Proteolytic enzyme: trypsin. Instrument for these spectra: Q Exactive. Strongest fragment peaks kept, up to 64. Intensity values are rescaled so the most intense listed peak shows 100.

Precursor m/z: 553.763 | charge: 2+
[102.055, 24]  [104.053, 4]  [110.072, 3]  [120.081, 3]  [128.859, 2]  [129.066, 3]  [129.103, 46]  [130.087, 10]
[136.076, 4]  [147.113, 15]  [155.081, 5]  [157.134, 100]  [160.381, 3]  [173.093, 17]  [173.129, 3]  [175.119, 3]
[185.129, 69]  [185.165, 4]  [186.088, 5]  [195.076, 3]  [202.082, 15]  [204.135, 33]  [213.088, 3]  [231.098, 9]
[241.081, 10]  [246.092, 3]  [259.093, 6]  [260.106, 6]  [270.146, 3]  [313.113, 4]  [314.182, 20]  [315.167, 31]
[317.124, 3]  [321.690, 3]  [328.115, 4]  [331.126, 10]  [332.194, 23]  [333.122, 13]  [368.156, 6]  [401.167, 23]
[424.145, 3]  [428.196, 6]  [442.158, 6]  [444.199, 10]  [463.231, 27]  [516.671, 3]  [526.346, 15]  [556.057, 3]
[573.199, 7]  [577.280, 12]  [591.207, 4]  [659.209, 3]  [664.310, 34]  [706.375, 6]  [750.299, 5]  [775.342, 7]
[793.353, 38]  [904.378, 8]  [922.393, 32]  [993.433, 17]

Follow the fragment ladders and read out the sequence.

Given a precursor m/z of 553.763 and a charge of 2+, the neutral mass equals 1105.511 Da.

y ions: C-terminus first, starting mass water plus a proton (19.018):
y1 147.113: +128.095 = K
y2 204.135: +57.022 = G
y3 332.194: +128.059 = Q
y4 463.231: +131.037 = M
y5 577.280: +114.049 = N
y6 664.310: +87.030 = S
y7 793.353: +129.043 = E
y8 922.393: +129.040 = E
y9 993.433: +71.040 = A
Delta (MH+ - last y): 113.09 = L/I

Match = LAEESNMQGK, mass (calc.) = 1105.507 Da. The masses do not tell L from I, so that choice is not read from the ladders.

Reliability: 0.99
Peak annotations:
147.113 y1
204.135 y2
332.194 y3
463.231 y4
577.280 y5
664.310 y6
793.353 y7
922.393 y8
993.433 y9
185.129 b2
129.103 y1-18
130.087 y1-17
314.182 y3-18
315.167 y3-17
904.378 y8-18
157.134 a2
186.088 int. QG
202.082 int. SN
231.098 int. EE-28
241.081 int. EE-18
246.092 int. NM
259.093 int. EE
260.106 int. MQ
313.113 int. ESN-18
331.126 int. ESN
333.122 int. SNM
102.055 imm(E)
104.053 imm(M)